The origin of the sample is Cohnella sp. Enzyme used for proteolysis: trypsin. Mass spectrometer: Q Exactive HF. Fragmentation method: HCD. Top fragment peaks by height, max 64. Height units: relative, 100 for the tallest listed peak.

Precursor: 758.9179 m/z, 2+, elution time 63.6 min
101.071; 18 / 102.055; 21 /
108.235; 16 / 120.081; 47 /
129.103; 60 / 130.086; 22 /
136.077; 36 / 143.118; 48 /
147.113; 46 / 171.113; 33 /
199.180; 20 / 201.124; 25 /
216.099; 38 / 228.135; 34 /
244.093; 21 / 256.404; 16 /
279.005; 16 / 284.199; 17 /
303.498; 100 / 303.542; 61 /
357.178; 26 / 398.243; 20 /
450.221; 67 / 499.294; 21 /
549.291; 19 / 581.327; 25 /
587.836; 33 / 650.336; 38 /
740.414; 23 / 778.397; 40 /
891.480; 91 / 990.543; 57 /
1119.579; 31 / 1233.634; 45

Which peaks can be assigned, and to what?
101.071 immonium Q, 102.055 immonium E, 129.103 y1-H2O, 130.086 y1-NH3, 143.118 a2, 147.113 y1, 171.113 b2, 201.124 int(TV), 216.099 int(NE-CO), 228.135 int(LN), 244.093 int(NE), 284.199 b3, 357.178 int(LNE), 398.243 b4, 450.221 y4, 549.291 y5, 650.336 y6, 778.397 y7, 891.480 y8, 990.543 y9, 1119.579 y10, 1233.634 y11

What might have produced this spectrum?
GLLNEVLQTVSESK
P(correct): 0.99
Lower-ranked matches: nothing close

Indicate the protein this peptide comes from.
GTP pyrophosphokinase (KB449_08015, A0ABT6TF37, Cohnella hashimotonis), residues 668 to 681.

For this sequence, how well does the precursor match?
Theoretical m/z = 758.9145, thus error = +4.5 ppm.

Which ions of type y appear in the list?
y1, y4, y5, y6, y7, y8, y9, y10 and y11.